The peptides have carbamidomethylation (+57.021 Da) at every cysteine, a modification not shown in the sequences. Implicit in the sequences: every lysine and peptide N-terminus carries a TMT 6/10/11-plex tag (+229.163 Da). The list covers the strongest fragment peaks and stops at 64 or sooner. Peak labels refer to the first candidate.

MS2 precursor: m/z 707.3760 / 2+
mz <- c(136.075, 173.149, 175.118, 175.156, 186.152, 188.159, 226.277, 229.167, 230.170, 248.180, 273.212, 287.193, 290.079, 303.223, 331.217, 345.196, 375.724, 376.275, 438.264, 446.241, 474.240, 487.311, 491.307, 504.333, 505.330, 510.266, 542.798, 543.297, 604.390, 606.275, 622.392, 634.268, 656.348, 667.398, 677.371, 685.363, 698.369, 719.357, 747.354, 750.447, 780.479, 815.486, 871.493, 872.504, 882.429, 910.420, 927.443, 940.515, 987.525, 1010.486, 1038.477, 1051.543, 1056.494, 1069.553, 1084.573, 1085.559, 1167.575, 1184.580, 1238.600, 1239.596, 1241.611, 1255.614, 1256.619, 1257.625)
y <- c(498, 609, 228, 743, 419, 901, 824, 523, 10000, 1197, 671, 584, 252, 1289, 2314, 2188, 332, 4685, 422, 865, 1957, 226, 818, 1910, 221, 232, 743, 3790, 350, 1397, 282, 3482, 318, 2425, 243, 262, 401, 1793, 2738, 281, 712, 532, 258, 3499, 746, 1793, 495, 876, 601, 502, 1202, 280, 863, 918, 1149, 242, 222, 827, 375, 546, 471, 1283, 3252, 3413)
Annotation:
376.28 → y1 +K
504.33 → y2 +Q
667.40 → y3 +Y
780.48 → y4 +I
940.52 → y5 +C
1069.55 → y6 +E
345.20 → b1 +D
474.24 → b2 +E
634.27 → b3 +C
747.35 → b4 +I
910.42 → b5 +Y
1038.48 → b6 +Q
487.31 → y2-NH3
1051.54 → y6-H2O
446.24 → a2
606.28 → a3
719.36 → a4
1010.49 → a6
698.37 → prec-H2O++
136.08 → imm Y
230.17 → cleaved tag
Match: DECIYQK
Reliability: 99%
Next best: none close
Modified residues: only the fixed ones
Intensity explained: 52%
Bond coverage: 6 of 6
Residues whose order the peaks leave open: none

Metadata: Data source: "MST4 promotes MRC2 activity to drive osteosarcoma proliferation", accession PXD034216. Taxon: Homo sapiens. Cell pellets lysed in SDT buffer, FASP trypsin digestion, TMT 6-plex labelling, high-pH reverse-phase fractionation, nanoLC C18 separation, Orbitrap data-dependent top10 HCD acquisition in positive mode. Sample conditions: strain: SaOS-2; material: osteosarcoma cells; tmt mix: MST4 overexpression and empty vector control, three replicates each. Enzyme used for proteolysis: trypsin. The measurements used Orbitrap Fusion as the mass spectrometer and HCD for fragmentation.